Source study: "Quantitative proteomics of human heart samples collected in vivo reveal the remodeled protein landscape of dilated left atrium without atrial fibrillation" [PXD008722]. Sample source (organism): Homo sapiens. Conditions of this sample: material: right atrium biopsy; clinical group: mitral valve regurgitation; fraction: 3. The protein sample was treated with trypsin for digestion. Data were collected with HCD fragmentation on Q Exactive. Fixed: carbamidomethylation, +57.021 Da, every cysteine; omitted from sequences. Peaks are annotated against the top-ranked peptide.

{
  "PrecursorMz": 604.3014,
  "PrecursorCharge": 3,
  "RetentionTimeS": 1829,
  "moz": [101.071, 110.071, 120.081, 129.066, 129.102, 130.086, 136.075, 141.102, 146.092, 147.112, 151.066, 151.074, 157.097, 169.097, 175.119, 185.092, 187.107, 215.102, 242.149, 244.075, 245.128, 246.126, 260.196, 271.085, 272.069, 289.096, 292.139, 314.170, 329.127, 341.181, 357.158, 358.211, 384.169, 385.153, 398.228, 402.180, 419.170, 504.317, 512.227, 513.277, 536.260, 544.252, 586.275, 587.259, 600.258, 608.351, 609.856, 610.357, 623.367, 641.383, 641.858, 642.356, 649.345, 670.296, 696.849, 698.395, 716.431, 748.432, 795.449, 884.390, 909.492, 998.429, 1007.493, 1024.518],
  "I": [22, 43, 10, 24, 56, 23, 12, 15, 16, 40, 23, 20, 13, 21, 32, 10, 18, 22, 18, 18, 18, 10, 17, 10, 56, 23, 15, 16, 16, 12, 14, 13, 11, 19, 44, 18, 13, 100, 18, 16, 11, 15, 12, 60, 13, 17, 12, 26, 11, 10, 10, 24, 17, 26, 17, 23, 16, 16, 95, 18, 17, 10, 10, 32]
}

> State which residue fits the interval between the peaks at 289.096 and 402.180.
Here the gap is 113.084, a match for leucine or isoleucine (L/I) with its residue mass of 113.084.

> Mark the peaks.
147.112 -> y1, 260.196 -> y2, 504.317 -> y4, 698.395 -> y6, 795.449 -> y7, 398.228 -> y7^2, 909.492 -> y8, 1024.518 -> y9, 289.096 -> b2, 402.180 -> b3, 129.102 -> y1-H2O, 130.086 -> y1-NH3, 1007.493 -> y9-NH3, 696.849 -> y13-NH3^2, 271.085 -> b2-H2O, 272.069 -> b2-NH3, 384.169 -> b3-H2O, 385.153 -> b3-NH3, 512.227 -> b4-H2O, 670.296 -> b6-H2O, 884.390 -> b8-H2O, 998.429 -> b9-H2O, 101.071 -> a1, 157.097 -> internal GV, 187.107 -> internal VD-CO, 215.102 -> internal VD, 242.149 -> internal IQ, 245.128 -> internal PF, 292.139 -> internal PGH, 358.211 -> internal PFI, 536.260 -> internal PGHPF, 649.345 -> internal PGHPFI, 110.071 -> imm(H), 120.081 -> imm(F)

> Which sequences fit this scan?
QCIQTGVDNPGHPFIK (99%)